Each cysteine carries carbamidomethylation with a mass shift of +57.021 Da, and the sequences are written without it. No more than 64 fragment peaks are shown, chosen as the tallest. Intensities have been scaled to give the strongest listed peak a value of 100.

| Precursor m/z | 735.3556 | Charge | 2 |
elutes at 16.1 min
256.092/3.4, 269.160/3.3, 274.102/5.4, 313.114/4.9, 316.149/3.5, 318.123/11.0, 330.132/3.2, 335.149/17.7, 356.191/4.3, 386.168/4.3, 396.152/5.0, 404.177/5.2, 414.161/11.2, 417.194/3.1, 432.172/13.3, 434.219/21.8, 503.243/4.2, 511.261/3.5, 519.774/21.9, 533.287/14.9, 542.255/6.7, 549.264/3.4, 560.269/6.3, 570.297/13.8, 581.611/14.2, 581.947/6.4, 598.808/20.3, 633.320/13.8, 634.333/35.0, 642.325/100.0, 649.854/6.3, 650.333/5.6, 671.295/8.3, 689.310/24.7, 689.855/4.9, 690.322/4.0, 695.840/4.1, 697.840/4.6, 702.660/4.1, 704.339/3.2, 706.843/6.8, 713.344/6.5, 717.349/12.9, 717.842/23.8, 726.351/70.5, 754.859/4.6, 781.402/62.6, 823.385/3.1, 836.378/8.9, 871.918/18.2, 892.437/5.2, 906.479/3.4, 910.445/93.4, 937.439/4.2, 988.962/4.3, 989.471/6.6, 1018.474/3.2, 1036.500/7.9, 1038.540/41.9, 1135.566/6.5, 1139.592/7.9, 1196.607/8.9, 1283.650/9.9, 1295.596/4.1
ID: GESGTKEFTVVCR
Estimated probability: 99%
Modifications: only the fixed ones; Error: -0.9 ppm; Explained intensity: 80%; Bond coverage: 12 of 12; Protein: Aconitate hydratase (acnA, Q1DCK3); Location: 871-883; Species: Myxococcus xanthus; Cleavage: one end was not made by the enzyme
Fragment annotation:
256.092/3.4 <b3-H2O>, 269.160/3.3 <?>, 274.102/5.4 <b3>, 313.114/4.9 <b4-H2O>, 316.149/3.5 <?>, 318.123/11.0 <y2-NH3>, 330.132/3.2 <?>, 335.149/17.7 <y2>, 356.191/4.3 <?>, 386.168/4.3 <?>, 396.152/5.0 <?>, 404.177/5.2 <a5>, 414.161/11.2 <b5-H2O>, 417.194/3.1 <y3-NH3>, 432.172/13.3 <b5>, 434.219/21.8 <y3>, 503.243/4.2 <?>, 511.261/3.5 <y8-NH3^2>, 519.774/21.9 <y8^2>, 533.287/14.9 <y4>, 542.255/6.7 <b6-H2O>, 549.264/3.4 <?>, 560.269/6.3 <b6>, 570.297/13.8 <y9^2>, 581.611/14.2 <?>, 581.947/6.4 <?>, 598.808/20.3 <y10^2>, 633.320/13.8 <y11-H2O^2>, 634.333/35.0 <y5>, 642.325/100.0 <y11^2>, 649.854/6.3 <?>, 650.333/5.6 <?>, 671.295/8.3 <b7-H2O>, 689.310/24.7 <b7>, 689.855/4.9 <?>, 690.322/4.0 <?>, 695.840/4.1 <?>, 697.840/4.6 <y12-H2O^2>, 702.660/4.1 <?>, 704.339/3.2 <?>, 706.843/6.8 <y12^2>, 713.344/6.5 <?>, 717.349/12.9 <?>, 717.842/23.8 <?>, 726.351/70.5 <p-H2O^2>, 754.859/4.6 <?>, 781.402/62.6 <y6>, 823.385/3.1 <?>, 836.378/8.9 <b8>, 871.918/18.2 <?>, 892.437/5.2 <y7-H2O>, 906.479/3.4 <?>, 910.445/93.4 <y7>, 937.439/4.2 <?>, 988.962/4.3 <?>, 989.471/6.6 <?>, 1018.474/3.2 <b10-H2O>, 1036.500/7.9 <b10>, 1038.540/41.9 <y8>, 1135.566/6.5 <b11>, 1139.592/7.9 <y9>, 1196.607/8.9 <y10>, 1283.650/9.9 <y11>, 1295.596/4.1 <b12>

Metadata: The sample was obtained from Myxococcus xanthus DK 1622. Digested with trypsin. Spectra were acquired by HCD fragmentation; the instrument was Orbitrap Exploris 480.